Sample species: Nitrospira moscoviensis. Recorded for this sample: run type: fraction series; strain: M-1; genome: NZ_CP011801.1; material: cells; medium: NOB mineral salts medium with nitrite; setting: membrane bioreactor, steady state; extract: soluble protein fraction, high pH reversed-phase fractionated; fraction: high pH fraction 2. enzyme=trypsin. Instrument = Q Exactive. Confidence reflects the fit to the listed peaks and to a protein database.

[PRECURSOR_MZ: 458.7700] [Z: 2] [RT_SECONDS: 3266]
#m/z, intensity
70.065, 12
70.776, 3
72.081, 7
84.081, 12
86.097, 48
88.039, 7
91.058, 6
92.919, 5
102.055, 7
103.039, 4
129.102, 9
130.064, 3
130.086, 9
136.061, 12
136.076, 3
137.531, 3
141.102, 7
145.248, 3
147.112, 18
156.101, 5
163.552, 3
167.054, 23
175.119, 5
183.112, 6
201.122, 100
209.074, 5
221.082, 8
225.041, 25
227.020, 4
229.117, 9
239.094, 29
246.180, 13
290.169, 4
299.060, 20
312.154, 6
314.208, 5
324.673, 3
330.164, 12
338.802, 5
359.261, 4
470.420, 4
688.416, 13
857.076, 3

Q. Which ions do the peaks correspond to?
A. y1 = 147.112, y2 = 246.180, y3 = 359.261, y6 = 688.416, b2 = 229.117, y1-H2O = 129.102, y1-NH3 = 130.086, a1 = 88.039, a2 = 201.122, a3 = 330.164, V immonium = 72.081, K-NH3 immonium = 84.081, L/I immonium = 86.097, E immonium = 102.055

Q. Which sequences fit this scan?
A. {"DIESIIVK": "95%"}

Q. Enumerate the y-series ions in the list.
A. y1, y2, y3 and y6.